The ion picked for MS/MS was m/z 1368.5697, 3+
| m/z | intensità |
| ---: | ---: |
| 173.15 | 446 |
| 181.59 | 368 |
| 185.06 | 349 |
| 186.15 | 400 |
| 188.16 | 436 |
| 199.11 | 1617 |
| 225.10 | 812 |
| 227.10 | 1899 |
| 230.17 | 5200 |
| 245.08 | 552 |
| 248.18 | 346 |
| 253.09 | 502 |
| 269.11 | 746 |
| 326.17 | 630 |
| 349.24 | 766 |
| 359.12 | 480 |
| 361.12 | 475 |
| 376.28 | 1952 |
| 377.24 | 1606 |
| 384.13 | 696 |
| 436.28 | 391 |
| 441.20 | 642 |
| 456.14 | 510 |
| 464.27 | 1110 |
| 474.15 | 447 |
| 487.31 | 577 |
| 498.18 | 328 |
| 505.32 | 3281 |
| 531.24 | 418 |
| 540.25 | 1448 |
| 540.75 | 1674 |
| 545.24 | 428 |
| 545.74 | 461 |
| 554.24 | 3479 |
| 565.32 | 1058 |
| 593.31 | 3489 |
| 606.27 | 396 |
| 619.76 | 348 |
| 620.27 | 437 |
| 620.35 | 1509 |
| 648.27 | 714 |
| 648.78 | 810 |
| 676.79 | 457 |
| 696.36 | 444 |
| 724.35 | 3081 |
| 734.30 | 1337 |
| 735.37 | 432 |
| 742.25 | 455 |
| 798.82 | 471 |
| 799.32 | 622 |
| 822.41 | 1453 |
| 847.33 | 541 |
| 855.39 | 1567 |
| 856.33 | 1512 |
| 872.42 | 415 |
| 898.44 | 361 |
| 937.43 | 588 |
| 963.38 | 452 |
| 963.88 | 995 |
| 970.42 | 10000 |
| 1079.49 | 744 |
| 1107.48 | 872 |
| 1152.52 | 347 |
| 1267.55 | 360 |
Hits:
#1 (tmt)-FSEMMDHMGGDEDVDLPEVDGADDDSQDSDDEK(tmt) (confidence 99%)
PTMs: a TMT 6/10/11-plex tag on the N-terminus and a TMT 6/10/11-plex tag on K33
Monoisotopic mass: 4102.6767 Da
Matched intensity: 88%
Cleavages seen: 22 of 32
Order not fixed by the main ion series: V14-D15, L16-D24, S26-Q27
Marked peaks:
* 376.28 = y1 +K(tmt)
* 505.32 = y2 +E
* 620.35 = y3 +D
* 735.37 = y4 +D
* 822.41 = y5 +S
* 937.43 = y6 +D
* 1152.52 = y8 +SQ
* 1267.55 = y9 +D
* 377.24 = b1 +(tmt)-F
* 464.27 = b2 +S
* 593.31 = b3 +E
* 724.35 = b4 +M
* 855.39 = b5 +M
* 970.42 = b6 +D
* 1107.48 = b7 +H
* 554.24 = b7^2
* 619.76 = b8^2 +M
* 648.27 = b9^2 +G
* 676.79 = b10^2 +G
* 734.30 = b11^2 +D
* 798.82 = b12^2 +E
* 856.33 = b13^2 +D
* 963.38 = b15^2 +VD
* 487.31 = y2-H2O
* 545.24 = b7-H2O^2
* 847.33 = b13-H2O^2
* 349.24 = a1
* 436.28 = a2
* 565.32 = a3
* 696.36 = a4
* 1079.49 = a7
* 199.11 = internal PE-CO
* 225.10 = internal DH-CO
* 227.10 = internal PE
* 245.08 = internal DE
* 253.09 = internal DH
* 269.11 = internal HM
* 326.17 = internal DLP
* 359.12 = internal GGDE
* 361.12 = internal MGGD
* 384.13 = internal MDH
* 441.20 = internal PEVD
* 230.17 = intact tag
* 545.74 = b7-H2O^2 iso1
* 620.27 = b8^2 iso1
* 648.78 = b9^2 iso1
* 799.32 = b12^2 iso1
* 963.88 = b15^2 iso1

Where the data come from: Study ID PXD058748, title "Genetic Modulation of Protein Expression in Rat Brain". Source organism: Rattus norvegicus. Enzyme used for proteolysis: trypsin. The mass spectrometer used was Orbitrap Fusion, with HCD as the fragmentation method.